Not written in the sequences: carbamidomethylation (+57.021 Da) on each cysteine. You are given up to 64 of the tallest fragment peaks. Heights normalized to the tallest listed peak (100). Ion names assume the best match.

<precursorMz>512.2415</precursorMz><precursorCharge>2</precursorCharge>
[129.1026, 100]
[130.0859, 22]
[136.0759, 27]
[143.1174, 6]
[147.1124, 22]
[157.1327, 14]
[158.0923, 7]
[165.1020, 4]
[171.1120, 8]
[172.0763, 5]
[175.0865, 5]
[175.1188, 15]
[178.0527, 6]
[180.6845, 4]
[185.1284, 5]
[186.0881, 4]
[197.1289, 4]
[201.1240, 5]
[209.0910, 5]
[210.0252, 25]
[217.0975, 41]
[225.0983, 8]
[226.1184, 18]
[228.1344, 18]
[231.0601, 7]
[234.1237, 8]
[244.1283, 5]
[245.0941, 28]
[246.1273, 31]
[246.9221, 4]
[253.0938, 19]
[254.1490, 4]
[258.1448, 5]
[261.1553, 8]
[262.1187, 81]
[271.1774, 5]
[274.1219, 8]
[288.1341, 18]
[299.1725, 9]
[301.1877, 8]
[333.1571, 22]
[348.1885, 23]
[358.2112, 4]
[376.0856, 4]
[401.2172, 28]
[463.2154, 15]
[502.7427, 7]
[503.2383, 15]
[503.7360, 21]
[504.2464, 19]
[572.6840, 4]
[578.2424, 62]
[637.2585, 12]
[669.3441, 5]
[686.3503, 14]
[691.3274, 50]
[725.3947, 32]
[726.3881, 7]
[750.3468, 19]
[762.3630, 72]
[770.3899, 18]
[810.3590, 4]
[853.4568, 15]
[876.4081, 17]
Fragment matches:
* 147.1124 = y(1)
* 261.1553 = y(2)
* 348.1885 = y(3)
* 463.2154 = y(4)
* 578.2424 = y(5)
* 691.3274 = y(6)
* 762.3630 = y(7)
* 876.4081 = y(8)
* 262.1187 = b(2)
* 333.1571 = b(3)
* 129.1026 = y(1)-18
* 130.0859 = y(1)-17
* 244.1283 = y(2)-17
* 245.0941 = b(2)-17
* 234.1237 = a(2)
* 503.2383 = precursor-18^2
* 157.1327 = AL-28 internal
* 158.0923 = NA-28 internal
* 185.1284 = AL internal
* 186.0881 = NA internal
* 231.0601 = DD internal
* 299.1725 = NAL internal
Potential peptides:
* FNALDDSNK - 99%
Modified residues: none
Calculated mass: 1022.4669 Da
Precursor mass error: +1.5 ppm
Intensity explained: 54%
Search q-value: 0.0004
Organism: Dictyostelium discoideum
Neutral mass: 1022.468 Da
Order taken from the database: none

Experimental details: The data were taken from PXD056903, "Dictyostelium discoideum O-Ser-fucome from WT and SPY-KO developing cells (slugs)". Source organism: Dictyostelium discoideum. Sample details: strain: AX3; genotype: wild type; treatment: immunoprecipitation with anti-O-Ser-fucose antibody; extract: anti-FOS immunoprecipitate. Enzymatic digestion was performed using trypsin. The measurements used Q Exactive Plus as the mass spectrometer and HCD for fragmentation.